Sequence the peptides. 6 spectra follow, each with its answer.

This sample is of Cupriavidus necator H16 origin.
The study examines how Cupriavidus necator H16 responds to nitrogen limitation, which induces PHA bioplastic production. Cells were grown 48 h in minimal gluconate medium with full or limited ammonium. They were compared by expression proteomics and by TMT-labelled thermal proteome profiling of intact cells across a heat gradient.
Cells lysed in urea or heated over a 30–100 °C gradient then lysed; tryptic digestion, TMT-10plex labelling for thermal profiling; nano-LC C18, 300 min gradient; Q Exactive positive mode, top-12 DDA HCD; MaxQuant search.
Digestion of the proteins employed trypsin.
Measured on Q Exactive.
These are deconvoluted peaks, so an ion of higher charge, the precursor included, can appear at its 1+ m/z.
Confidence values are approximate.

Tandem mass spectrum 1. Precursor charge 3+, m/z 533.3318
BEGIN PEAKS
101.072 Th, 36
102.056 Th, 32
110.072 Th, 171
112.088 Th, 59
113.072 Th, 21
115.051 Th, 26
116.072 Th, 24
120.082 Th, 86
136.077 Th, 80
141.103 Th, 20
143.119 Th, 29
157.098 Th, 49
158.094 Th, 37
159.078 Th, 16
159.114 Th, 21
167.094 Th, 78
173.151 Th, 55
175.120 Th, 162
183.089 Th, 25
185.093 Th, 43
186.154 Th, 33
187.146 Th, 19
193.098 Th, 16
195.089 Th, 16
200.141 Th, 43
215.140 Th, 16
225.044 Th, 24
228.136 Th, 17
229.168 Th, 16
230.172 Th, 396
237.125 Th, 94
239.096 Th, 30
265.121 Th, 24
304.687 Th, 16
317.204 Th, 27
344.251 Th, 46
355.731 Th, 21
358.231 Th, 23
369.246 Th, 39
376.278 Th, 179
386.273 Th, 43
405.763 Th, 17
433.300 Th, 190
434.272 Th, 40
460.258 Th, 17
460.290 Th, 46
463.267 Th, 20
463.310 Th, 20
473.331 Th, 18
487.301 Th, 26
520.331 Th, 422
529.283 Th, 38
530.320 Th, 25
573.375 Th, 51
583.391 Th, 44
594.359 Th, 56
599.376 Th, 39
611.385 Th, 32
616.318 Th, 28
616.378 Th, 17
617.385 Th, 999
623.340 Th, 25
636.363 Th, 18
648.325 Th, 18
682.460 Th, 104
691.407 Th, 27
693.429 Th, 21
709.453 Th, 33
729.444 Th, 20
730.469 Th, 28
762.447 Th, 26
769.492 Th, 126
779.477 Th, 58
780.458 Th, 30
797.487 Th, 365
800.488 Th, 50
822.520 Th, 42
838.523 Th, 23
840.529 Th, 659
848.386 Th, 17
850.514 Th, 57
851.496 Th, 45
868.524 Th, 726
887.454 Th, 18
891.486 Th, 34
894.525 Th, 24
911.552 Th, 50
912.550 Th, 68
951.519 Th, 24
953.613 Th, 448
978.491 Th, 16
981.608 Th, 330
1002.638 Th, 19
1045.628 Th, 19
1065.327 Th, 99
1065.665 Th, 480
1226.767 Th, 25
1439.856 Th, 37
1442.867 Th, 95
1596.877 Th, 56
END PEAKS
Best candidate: [+229.1629]-RPGAVSALPSGK[+229.1629]
Assignment confidence: 99%
Calculated monoisotopic mass: 1596.9717 Da
Precursor mass error: +1.2 ppm
Share of listed intensity explained: 63%
Order not fixed by the main ion series: P2-A4
Peak labels:
112.088	imm(R-17)
157.098	int(PS-28)
159.078	int(SA)
185.093	int(PS)
228.136	int(GAV)
230.172	whole tag
355.731	b5(2+)
376.278	y1
386.273	b1
433.300	y2
520.331	y3
583.391	a4
594.359	b4-17
599.376	y4-18
611.385	b4
617.385	y4
693.429	b5-17
730.469	y5
769.492	a6
779.477	b6-18
780.458	b6-17
797.487	b6
840.529	a7
850.514	b7-18
851.496	b7-17
868.524	b7
953.613	a8
981.608	b8

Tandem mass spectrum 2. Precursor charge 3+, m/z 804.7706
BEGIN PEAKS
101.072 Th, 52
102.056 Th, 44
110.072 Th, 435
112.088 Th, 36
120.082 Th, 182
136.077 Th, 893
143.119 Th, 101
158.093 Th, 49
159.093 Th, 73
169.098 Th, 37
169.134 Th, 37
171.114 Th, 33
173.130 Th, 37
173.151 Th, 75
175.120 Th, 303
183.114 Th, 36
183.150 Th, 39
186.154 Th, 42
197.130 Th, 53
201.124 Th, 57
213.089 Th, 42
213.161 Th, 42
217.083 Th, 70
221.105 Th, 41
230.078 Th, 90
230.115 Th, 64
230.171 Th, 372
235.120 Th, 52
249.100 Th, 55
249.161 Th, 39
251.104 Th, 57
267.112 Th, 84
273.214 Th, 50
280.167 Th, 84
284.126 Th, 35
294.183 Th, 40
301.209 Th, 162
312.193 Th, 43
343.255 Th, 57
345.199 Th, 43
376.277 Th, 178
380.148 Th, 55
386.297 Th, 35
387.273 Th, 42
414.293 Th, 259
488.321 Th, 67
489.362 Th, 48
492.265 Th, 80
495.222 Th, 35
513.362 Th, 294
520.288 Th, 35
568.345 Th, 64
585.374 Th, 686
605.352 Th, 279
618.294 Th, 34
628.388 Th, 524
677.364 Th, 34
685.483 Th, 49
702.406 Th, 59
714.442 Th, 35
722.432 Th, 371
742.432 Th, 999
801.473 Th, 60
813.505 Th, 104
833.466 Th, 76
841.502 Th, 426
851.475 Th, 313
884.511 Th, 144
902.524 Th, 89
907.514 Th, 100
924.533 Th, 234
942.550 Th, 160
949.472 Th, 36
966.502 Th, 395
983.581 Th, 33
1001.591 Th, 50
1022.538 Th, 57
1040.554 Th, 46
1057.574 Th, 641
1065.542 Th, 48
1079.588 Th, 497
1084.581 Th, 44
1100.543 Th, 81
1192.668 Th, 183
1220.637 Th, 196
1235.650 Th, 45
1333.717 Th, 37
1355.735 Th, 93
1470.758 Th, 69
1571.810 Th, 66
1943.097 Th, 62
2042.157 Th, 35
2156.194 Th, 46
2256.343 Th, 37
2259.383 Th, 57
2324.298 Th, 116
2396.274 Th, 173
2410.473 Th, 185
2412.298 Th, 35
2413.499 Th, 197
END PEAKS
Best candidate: [+229.1629]-ALVDNVTDYLLDEHPTLVR
Assignment confidence: 99%
Calculated monoisotopic mass: 2411.2899 Da
Precursor mass error: +0.0 ppm
Share of listed intensity explained: 73%
Order not fixed by the main ion series: L17-V18
Peak labels:
102.056	imm(E)
110.072	imm(H)
112.088	imm(R-17)
136.077	imm(Y)
158.093	y1-17
173.130	int(VT-28)
175.120	y1
183.114	int(VT-18)
201.124	int(VT)
213.161	int(LV)
217.083	int(TD)
230.078	int(DN)
230.171	whole tag
235.120	int(HP)
249.100	int(EH-18)
267.112	int(EH)
273.214	a1
294.183	int(PTL-18)
301.209	b1
312.193	int(PTL)
380.148	int(TDY)
386.297	a2
387.273	y3
414.293	b2
488.321	y4
495.222	int(LDEH)
513.362	b3
568.345	y5-17
585.374	y5
628.388	b4
722.432	y6
742.432	b5
813.505	a6
833.466	y7-18
841.502	b6
851.475	y7
924.533	b7-18
942.550	b7
949.472	y8-17
966.502	y8
1040.554	b8-17
1057.574	b8
1079.588	y9
1192.668	y10
1220.637	b9
1333.717	b10
1355.735	y11
1470.758	y12
1571.810	y13
2412.298	parent

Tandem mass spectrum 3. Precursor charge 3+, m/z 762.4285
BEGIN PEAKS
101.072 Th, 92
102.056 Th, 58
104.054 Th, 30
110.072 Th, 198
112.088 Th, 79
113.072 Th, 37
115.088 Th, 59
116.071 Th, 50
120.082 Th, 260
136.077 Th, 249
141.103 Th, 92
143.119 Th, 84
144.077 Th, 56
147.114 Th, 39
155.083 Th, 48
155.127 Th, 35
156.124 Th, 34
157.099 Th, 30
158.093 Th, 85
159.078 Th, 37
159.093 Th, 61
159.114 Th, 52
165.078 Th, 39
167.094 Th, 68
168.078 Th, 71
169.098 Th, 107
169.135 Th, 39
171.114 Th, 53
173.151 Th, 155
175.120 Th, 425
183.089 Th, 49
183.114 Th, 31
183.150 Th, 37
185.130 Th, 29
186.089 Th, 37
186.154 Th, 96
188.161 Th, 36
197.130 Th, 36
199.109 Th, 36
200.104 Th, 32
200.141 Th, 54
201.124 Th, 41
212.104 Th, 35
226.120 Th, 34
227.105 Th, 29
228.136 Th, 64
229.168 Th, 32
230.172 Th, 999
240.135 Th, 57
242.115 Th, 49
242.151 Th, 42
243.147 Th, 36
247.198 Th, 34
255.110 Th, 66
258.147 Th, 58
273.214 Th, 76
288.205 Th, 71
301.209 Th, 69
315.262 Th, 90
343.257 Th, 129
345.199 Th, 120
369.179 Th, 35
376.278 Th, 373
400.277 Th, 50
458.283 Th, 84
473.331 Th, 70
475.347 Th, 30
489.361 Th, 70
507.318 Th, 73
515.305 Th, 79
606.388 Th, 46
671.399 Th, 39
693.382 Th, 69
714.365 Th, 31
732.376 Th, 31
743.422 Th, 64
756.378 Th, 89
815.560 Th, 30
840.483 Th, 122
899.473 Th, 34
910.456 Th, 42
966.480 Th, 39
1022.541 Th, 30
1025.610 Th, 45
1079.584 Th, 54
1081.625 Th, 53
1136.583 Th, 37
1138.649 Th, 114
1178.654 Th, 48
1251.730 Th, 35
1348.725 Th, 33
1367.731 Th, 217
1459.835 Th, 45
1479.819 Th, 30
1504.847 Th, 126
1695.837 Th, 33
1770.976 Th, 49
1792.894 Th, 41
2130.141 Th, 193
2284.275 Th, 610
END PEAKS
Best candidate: [+229.1629]-LGDVEYK[+229.1629]ESIGEMK[+229.1629]
Assignment confidence: 99%
Calculated monoisotopic mass: 2284.2593 Da
Precursor mass error: +1.9 ppm
Share of listed intensity explained: 28%
Order not fixed by the main ion series: V4-E5, Y6-K7, E8-S9, G11-E12
Peak labels:
102.056	imm(E)
104.054	imm(M)
136.077	imm(Y)
230.172	whole tag
315.262	a1
343.257	b1
376.278	y1
400.277	b2
507.318	y2
515.305	b3
693.382	y4
743.422	b5
1022.541	y7
1479.819	b9
1770.976	y11

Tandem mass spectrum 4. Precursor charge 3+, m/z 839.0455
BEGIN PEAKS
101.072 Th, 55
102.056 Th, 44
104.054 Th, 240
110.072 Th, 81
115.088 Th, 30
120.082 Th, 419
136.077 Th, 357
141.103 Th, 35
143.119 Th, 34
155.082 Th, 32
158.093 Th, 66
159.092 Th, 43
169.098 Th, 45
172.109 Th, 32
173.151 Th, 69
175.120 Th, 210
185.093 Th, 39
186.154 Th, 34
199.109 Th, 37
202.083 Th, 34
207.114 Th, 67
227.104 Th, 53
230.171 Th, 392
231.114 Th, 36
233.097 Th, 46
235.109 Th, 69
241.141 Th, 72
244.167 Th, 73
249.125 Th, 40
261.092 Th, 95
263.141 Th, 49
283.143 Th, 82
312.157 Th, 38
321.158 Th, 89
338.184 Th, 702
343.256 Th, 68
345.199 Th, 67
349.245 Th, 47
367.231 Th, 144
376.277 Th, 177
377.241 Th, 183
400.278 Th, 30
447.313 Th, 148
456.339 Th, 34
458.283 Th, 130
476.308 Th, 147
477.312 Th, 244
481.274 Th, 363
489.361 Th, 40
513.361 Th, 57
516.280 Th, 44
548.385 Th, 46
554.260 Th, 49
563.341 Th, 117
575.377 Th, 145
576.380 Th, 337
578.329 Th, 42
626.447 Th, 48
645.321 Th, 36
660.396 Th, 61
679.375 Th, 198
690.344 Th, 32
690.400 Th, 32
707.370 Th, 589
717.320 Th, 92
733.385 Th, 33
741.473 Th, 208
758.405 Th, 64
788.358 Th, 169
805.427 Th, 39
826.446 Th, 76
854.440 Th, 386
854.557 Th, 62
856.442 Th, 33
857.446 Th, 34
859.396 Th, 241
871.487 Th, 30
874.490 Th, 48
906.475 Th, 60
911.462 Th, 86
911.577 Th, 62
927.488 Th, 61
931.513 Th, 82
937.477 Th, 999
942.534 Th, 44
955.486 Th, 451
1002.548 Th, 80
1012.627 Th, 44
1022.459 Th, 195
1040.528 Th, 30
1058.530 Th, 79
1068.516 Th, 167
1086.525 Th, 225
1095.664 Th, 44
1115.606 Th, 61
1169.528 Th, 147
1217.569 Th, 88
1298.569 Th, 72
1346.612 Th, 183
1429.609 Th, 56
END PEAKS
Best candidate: [+229.1629]-HNPEFTMMEFYAAYTDYR
Assignment confidence: 99%
Calculated monoisotopic mass: 2514.1187 Da
Precursor mass error: -1.6 ppm
Share of listed intensity explained: 67%
Order not fixed by the main ion series: T15-D16
Peak labels:
102.056	imm(E)
104.054	imm(M)
110.072	imm(H)
120.082	imm(F)
136.077	imm(Y)
158.093	y1-17
175.120	y1
199.109	int(PE-28)
207.114	int(YA-28)
227.104	int(PE)
230.171	whole tag
231.114	int(FT-18)
233.097	int(TM)
235.109	int(YA)
241.141	b2(2+)
249.125	int(FT)
261.092	int(ME)
321.158	y2-17
338.184	y2
367.231	b1
481.274	b2
554.260	y4
578.329	b3
679.375	a4
690.344	b4-17
707.370	b4
717.320	y5
788.358	y6
826.446	a5
854.440	b5
859.396	y7
927.488	a6
937.477	b6-18
955.486	b6
1022.459	y8
1058.530	a7
1068.516	b7-18
1086.525	b7
1169.528	y9
1217.569	b8
1298.569	y10
1346.612	b9
1429.609	y11

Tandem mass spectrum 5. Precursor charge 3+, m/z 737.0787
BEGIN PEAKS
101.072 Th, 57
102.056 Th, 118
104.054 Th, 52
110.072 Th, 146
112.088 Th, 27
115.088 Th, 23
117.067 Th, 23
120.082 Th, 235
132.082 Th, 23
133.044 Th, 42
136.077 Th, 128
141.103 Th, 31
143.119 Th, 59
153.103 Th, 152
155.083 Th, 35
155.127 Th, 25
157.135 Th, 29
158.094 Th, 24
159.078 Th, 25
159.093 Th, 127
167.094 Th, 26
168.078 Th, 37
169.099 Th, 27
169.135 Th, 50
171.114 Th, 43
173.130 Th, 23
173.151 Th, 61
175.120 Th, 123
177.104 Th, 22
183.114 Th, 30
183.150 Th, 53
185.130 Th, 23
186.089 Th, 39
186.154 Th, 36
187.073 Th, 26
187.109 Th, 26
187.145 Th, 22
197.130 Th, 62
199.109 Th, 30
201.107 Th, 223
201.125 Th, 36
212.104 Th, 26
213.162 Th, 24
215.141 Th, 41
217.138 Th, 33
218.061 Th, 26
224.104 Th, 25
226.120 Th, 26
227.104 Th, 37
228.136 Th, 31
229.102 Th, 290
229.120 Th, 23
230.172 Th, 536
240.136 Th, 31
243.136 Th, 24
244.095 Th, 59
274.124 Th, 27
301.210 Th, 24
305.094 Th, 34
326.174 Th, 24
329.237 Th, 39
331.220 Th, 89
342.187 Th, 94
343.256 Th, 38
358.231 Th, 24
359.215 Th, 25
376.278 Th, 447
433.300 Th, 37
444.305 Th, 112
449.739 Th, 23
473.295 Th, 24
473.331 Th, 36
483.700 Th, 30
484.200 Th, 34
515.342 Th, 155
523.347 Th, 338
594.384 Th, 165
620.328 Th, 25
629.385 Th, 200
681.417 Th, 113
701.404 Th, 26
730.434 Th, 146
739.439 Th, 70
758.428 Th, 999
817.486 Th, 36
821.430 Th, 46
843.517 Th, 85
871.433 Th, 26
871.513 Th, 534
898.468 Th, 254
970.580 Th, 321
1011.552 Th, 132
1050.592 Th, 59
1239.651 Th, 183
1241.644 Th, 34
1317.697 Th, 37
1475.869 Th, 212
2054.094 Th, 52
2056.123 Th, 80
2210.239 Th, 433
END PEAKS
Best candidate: [+229.1629]-TIANEIVPMLC[+57.0215]GSAFK[+229.1629]
Assignment confidence: 99%
Calculated monoisotopic mass: 2208.2052 Da
Precursor mass error: +4.1 ppm
Share of listed intensity explained: 67%
Order not fixed by the main ion series: P8-M9, C11-G12
Peak labels:
102.056	imm(E)
104.054	imm(M)
120.082	imm(F)
133.044	imm(C(cam))
157.135	int(IA-28)
158.094	int(AN-28)
159.078	int(SA)
169.135	int(VP-28)
185.130	int(IA)
186.089	int(AN)
197.130	int(VP)
201.107	int(PM-28)
213.162	int(IV)
215.141	int(EI-28)
218.061	int(C[+57.0215]G)
229.102	int(PM)
230.172	whole tag
243.136	int(EI)
244.095	int(NE)
274.124	int(LC[+57.0215])
305.094	int(C[+57.0215]GS)
331.220	b1
342.187	int(PML)
376.278	y1
444.305	b2
449.739	y6(2+)
515.342	b3
523.347	y2
594.384	y3
620.328	y9(2+)
629.385	b4
681.417	y4
730.434	a5
758.428	b5
843.517	a6
871.513	b6
898.468	y6
970.580	b7
1011.552	y7
1239.651	y9

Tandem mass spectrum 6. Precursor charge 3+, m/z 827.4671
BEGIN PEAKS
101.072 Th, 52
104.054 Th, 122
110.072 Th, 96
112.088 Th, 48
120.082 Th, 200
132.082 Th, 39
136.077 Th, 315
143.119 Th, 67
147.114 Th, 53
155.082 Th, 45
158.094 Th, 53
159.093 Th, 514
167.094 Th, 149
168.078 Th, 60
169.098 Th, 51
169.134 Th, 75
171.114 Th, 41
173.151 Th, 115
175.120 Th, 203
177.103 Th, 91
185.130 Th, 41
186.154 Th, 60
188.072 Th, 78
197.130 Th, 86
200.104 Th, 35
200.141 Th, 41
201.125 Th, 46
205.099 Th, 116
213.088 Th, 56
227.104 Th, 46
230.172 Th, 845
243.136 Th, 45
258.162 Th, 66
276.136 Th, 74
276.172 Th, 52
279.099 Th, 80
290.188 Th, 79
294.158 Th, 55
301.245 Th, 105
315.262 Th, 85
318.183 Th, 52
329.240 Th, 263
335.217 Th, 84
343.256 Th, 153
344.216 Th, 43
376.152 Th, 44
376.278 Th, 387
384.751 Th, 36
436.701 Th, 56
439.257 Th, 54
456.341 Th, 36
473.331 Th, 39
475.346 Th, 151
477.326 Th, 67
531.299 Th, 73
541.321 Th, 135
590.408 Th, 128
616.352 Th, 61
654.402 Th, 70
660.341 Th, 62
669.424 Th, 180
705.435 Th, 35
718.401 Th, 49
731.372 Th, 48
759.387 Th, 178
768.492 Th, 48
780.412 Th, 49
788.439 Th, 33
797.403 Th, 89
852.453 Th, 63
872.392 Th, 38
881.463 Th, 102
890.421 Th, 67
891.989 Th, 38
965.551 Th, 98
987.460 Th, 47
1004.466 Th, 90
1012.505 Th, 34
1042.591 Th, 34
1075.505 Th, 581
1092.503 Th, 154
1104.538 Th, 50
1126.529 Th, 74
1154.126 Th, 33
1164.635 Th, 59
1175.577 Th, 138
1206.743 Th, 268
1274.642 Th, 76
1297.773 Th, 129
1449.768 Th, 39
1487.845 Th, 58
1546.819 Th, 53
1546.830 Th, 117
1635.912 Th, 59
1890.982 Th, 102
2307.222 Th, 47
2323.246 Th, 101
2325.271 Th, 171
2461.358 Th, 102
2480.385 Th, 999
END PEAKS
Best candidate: [+229.1629]-ILAGDRVTLEMSPYDLTK[+229.1629]
Assignment confidence: 90%
Calculated monoisotopic mass: 2479.3762 Da
Precursor mass error: +1.3 ppm
Share of listed intensity explained: 32%
Order not fixed by the main ion series: A3-E10, M11-S12, P13-Y14
Peak labels:
104.054	imm(M)
112.088	imm(R-17)
136.077	imm(Y)
230.172	whole tag
315.262	a1
343.256	b1
344.216	y4-18(2+)
376.278	y1
456.341	b2
477.326	y2
590.408	y3
705.435	y4
965.551	y6
1297.773	b10
1890.982	b15
2480.385	parent